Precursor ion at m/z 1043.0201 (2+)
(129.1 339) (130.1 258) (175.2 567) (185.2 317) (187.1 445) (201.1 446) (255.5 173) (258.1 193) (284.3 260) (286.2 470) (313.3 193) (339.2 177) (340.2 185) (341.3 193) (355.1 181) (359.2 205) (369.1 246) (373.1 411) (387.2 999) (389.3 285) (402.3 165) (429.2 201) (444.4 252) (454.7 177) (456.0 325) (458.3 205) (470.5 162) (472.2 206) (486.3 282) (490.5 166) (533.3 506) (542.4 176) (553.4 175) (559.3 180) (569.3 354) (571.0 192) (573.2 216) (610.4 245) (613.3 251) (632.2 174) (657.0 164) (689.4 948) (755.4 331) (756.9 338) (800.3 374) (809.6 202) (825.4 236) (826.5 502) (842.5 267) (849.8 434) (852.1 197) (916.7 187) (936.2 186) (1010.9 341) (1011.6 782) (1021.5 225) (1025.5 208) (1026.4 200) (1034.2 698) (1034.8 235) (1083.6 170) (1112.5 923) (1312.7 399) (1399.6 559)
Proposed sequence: AEGEVSLSSLTGQHGVMQVR
Estimated probability: 99%
Theoretical neutral mass: 2084.0321 Da
Mass error: -3.1 ppm
Bond coverage: 15 of 19
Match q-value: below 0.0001
Observed mass: 2084.026 Da
Residues the ladder does not order: A1-E2, G12-Q13, G15-V16, Q18-V19
Ions assigned: y1 at 175.2, b2 at 201.1, b3 at 258.1, a4 at 359.2, b4-H2O at 369.1, b4 at 387.2, y3 at 402.3, a5 at 458.3, b5 at 486.3, y4 at 533.3, b6 at 573.2, y11++ at 613.3, y12++ at 657.0, y6 at 689.4, b8-H2O at 755.4, y14++ at 756.9, y7 at 826.5, b17++ or b9-H2O at 842.5, y9 at 1011.6, p-H2O++ at 1034.2, y10 at 1112.5, y12 at 1312.7, y13 at 1399.6

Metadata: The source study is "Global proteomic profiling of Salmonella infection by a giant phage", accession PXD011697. The study asks whether mass spectrometry can characterise the proteome of the giant Salmonella phage SPN3US during liquid infection of Salmonella Typhimurium. Cultures were infected with phage or mock-infected with buffer and sampled at several time points after infection. Whole-cell proteins were separated by SDS-PAGE and each lane was cut into slices for LC-MS/MS. Recorded for this sample: organism: Salmonella enterica serovar Typhimurium; material: cells; medium: M9CA medium with glucose. The protease here was trypsin. Instrument of acquisition: Orbitrap Fusion Lumos. MS2 resolution: low (0.5 m/z tolerance).